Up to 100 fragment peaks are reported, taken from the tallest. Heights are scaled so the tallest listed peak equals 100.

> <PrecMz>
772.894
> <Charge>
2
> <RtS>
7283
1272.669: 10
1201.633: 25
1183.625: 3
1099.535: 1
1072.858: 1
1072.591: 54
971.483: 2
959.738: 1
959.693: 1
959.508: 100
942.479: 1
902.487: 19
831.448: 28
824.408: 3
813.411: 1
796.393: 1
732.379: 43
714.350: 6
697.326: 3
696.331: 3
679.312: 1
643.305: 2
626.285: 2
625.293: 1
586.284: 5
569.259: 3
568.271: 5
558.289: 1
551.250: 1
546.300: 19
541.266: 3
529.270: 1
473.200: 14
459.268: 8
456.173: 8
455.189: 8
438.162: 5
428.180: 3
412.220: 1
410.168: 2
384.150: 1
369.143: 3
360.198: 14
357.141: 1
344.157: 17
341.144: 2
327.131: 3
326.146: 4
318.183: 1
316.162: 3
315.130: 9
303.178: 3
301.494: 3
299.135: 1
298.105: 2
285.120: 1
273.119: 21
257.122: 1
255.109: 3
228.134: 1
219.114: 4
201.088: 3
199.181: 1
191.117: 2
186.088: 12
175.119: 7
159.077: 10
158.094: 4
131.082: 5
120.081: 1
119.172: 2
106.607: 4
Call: SANAELGAVWSVGQR
Estimated probability: 0.99
Other candidates: nothing close
Modified residues: none | Formula: C66H105N21O22 | Intensity explained: 88% | Bond coverage: 13 of 14 | Protein's organism: Gallus gallus | Order taken from the database: S1-A2
Identified fragments: 131.082 is a(2) | 158.094 is y(1)-17 | 159.077 is b(2) | 175.119 is y(1) | 186.088 is int. AN | 201.088 is int. AE | 228.134 is int. GAV | 255.109 is b(3)-18 | 257.122 is int. ANA | 273.119 is b(3) | 303.178 is y(2) | 315.130 is int. NAE | 316.162 is a(4) | 326.146 is b(4)-18 | 327.131 is b(4)-17 | 344.157 is b(4) | 360.198 is y(3) | 455.189 is b(5)-18 | 456.173 is b(5)-17 | 459.268 is y(4) | 473.200 is b(5) | 529.270 is y(5)-17 | 546.300 is y(5) | 558.289 is a(6) | 568.271 is b(6)-18 | 569.259 is b(6)-17 | 586.284 is b(6) | 625.293 is b(7)-18 | 626.285 is b(7)-17 | 643.305 is b(7) | 696.331 is b(8)-18 | 732.379 is y(6) | 813.411 is b(9) | 831.448 is y(7) | 902.487 is y(8) | 942.479 is y(9)-17 | 959.508 is y(9) | 1072.591 is y(10) | 1183.625 is y(11)-18 | 1201.633 is y(11) | 1272.669 is y(12)

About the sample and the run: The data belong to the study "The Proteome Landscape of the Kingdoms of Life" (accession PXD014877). A survey of the proteomes of about 100 taxonomically diverse organisms from all kingdoms of life (bacteria, archaea, protists, fungi, plants, animals), measured with one standardized workflow using a microstructured chromatography column. Eukaryotic digests were split into 8 high-pH reversed-phase fractions, while prokaryotes were measured as single runs. The data are used to compare proteome composition across species and to train peptide property prediction. Recorded for this sample: organism: Gallus gallus; fraction: high-pH fraction 7. enzyme=trypsin. Recorded with HCD fragmentation (instrument: Q Exactive).